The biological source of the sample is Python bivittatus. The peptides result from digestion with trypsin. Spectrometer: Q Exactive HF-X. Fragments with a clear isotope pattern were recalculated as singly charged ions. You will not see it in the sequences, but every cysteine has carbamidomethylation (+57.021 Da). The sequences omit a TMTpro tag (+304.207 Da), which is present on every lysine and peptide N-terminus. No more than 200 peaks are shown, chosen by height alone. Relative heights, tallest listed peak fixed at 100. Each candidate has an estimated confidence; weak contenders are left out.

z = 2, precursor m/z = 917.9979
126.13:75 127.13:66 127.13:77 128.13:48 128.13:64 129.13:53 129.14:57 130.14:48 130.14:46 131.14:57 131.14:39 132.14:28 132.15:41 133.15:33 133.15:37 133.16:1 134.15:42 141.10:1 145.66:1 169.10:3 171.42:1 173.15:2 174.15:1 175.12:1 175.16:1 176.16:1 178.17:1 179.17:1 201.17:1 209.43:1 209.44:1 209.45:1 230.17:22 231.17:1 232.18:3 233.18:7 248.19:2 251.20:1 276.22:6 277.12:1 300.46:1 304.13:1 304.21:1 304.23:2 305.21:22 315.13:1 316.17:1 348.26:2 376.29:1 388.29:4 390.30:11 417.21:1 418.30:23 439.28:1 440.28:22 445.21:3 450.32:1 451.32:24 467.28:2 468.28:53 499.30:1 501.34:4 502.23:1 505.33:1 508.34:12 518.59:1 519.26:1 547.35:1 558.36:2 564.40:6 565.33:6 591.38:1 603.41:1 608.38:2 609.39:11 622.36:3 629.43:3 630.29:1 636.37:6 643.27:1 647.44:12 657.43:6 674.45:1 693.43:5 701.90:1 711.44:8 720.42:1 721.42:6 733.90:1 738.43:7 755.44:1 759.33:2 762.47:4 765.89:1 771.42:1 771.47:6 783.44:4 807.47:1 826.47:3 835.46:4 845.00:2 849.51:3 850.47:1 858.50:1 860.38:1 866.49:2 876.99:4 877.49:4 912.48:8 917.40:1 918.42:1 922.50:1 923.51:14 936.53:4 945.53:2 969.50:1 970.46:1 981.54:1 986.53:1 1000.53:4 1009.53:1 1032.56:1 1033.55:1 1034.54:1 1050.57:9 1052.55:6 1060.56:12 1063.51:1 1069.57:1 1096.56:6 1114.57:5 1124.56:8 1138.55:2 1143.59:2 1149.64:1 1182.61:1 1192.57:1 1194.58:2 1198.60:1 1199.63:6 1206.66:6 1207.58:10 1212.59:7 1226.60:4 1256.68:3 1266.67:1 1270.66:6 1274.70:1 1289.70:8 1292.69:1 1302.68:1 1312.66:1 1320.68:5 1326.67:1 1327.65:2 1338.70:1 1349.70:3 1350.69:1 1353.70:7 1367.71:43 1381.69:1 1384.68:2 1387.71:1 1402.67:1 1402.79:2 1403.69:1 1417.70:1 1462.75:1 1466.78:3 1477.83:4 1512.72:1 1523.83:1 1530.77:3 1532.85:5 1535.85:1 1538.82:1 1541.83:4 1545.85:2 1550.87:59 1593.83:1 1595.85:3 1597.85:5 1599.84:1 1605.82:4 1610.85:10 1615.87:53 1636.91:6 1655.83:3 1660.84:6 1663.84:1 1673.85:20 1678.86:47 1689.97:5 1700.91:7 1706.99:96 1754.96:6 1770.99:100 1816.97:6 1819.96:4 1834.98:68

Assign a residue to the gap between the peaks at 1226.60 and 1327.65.
The gap equals 101.05 and corresponds to threonine (T), which has a residue mass of 101.05.

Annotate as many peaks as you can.
451.32 (y1 +K); 508.34 (y2 +G); 609.39 (y3 +T); 738.43 (y4 +E); 866.49 (y5 +Q); 923.51 (y6 +G); 1052.55 (y7 +E); 1199.63 (y8 +F); 1270.66 (y9 +A); 1367.71 (y10 +P); 468.28 (b1 +Y); 565.33 (b2 +P); 636.37 (b3 +A); 783.44 (b4 +F); 912.48 (b5 +E); 969.50 (b6 +G); 1226.60 (b8 +QE); 1327.65 (b9 +T); 1384.68 (b10 +G); 591.38 (y3-H2O); 720.42 (y4-H2O); 1034.54 (y7-H2O); 1349.70 (y10-H2O); 440.28 (a1); 608.38 (a3); 755.44 (a4); 1198.60 (a8); 1834.98 (parent); 315.13 (internal EGQ); 316.17 (internal PAF); 445.21 (internal PAFE); 502.23 (internal PAFEG); 630.29 (internal PAFEGQ); 305.21 (whole tag); 126.13 (reporter ion); 127.13 (reporter ion); 127.13 (reporter ion); 128.13 (reporter ion); 128.13 (reporter ion); 129.13 (reporter ion); 129.14 (reporter ion); 130.14 (reporter ion); 130.14 (reporter ion); 131.14 (reporter ion); 131.14 (reporter ion); 132.14 (reporter ion); 132.15 (reporter ion); 133.15 (reporter ion); 133.15 (reporter ion); 133.16 (reporter ion); 134.15 (reporter ion)

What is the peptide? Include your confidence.
YPAFEGQETGK
Estimated probability: 0.99